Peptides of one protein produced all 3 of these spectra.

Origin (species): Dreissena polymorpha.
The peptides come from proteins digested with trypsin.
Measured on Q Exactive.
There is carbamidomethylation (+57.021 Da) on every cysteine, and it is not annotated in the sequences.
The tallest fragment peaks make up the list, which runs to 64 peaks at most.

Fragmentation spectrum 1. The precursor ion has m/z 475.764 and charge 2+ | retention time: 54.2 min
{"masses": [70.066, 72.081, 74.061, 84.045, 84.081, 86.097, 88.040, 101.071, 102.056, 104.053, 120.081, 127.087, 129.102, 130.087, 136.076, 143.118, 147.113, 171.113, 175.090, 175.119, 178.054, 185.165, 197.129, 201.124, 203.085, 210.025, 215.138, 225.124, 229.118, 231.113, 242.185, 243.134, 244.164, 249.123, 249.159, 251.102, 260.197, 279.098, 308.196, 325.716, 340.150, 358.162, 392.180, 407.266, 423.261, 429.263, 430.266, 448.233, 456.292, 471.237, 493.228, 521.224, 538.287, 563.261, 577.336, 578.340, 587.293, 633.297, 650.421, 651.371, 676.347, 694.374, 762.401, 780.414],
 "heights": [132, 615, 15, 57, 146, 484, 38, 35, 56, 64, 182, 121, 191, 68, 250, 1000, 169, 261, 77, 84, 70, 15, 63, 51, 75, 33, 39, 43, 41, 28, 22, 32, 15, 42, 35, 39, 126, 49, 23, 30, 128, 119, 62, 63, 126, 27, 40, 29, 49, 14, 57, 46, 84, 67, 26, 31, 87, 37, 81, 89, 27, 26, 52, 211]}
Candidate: AVELDYLK, firm
Annotation:
Imm-V 72.08
Imm-E-H2O 84.05
Imm-K-NH3 84.08
Imm-L/I 86.10
Imm-D 88.04
Imm-E 102.06
y1-H2O 129.10
y1-NH3 130.09
Imm-Y 136.08
a2 143.12
y1 147.11
b2 171.11
internal-VE-CO 201.12
internal-EL-CO 215.14
internal-EL-H2O 225.12
internal-VE 229.12
y2-H2O 242.19
internal-EL 243.13
internal-DY-CO 251.10
y2 260.20
internal-DY 279.10
internal-ELD-H2O 340.15
internal-ELD 358.16
internal-LDY 392.18
y3 423.26
internal-ELDY 521.22
y4 538.29
y5 651.37
y6-H2O 762.40
y6 780.41

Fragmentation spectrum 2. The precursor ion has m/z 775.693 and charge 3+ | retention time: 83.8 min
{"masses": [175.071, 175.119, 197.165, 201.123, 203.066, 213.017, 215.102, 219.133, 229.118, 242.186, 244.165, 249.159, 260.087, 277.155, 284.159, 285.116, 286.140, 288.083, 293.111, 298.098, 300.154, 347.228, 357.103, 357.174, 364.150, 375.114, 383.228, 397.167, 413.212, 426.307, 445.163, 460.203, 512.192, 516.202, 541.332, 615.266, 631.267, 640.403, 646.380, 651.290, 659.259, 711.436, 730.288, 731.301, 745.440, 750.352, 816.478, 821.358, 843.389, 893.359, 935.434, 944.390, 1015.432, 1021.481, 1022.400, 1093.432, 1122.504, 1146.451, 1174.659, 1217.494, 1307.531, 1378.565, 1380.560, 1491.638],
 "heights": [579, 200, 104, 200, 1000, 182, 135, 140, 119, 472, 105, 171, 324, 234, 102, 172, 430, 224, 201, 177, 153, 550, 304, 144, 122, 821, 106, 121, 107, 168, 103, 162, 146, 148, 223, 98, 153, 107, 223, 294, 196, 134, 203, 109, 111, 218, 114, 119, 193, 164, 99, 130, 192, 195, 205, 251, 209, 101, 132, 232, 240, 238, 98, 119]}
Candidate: SDGDIDVCHFAYEAVDALKLS, firm
Annotation:
a2 175.07
y2-H2O 201.12
b2 203.07
y2 219.13
b3 260.09
internal-GDI 286.14
internal-DGD 288.08
internal-EAV 300.15
y3 347.23
b4-H2O 357.10
internal-AVDA 357.17
internal-AYE 364.15
b4 375.11
internal-VCH 397.17
internal-ALKL 426.31
internal-CHF 445.16
internal-DVCH 512.19
internal-CHFA 516.20
y6 646.38
y7 745.44
y8 816.48
b10 1146.45
b11 1217.49
b12 1380.56

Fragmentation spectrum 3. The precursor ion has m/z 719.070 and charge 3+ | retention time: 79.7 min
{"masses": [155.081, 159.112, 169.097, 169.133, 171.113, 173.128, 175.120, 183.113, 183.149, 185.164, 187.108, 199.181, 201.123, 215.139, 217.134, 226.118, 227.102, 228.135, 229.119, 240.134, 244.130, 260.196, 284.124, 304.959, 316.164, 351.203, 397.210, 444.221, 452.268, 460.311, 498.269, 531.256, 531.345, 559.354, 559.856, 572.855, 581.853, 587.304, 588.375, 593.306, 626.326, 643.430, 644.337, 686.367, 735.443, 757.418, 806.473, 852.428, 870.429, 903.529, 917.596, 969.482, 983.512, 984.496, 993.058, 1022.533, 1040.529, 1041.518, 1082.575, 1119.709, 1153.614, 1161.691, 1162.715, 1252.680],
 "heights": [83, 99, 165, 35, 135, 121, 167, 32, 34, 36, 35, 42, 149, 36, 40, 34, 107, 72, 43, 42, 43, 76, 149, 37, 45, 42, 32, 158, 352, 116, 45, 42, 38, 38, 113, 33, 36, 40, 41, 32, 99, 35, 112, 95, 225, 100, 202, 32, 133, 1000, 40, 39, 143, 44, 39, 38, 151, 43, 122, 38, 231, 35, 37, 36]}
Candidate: AVGPEITEKDLVPAFQSLLK, firm
Annotation:
internal-GP 155.08
internal-PA 169.10
b2 171.11
internal-SL-CO 173.13
internal-SL-H2O 183.11
internal-SL 201.12
internal-IT 215.14
internal-PE 227.10
b3 228.14
internal-DL 229.12
internal-KD 244.13
y2 260.20
internal-GPE 284.12
internal-PAF 316.16
internal-GPEI 397.21
y8++ 452.27
y4 460.31
internal-PAFQS 531.26
y5 588.38
internal-PAFQSL 644.34
y6 735.44
y7 806.47
y8 903.53
y18++ 993.06
b10-H2O 1022.53
b10 1040.53
b11 1153.61
b12 1252.68

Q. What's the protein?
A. Phosphatase PP2A regulatory subunit A/Splicing factor 3B subunit 1-like HEAT repeat domain-containing protein (DPMN_058194, A0A9D4C1Q3).

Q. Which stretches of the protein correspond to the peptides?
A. AVELDYLK (237-244), AVGPEITEKDLVPAFQSLLK (315-334), SDGDIDVCHFAYEAVDALKLS (611-631).

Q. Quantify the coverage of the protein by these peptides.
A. Together they cover 49 out of 631 residues (8%).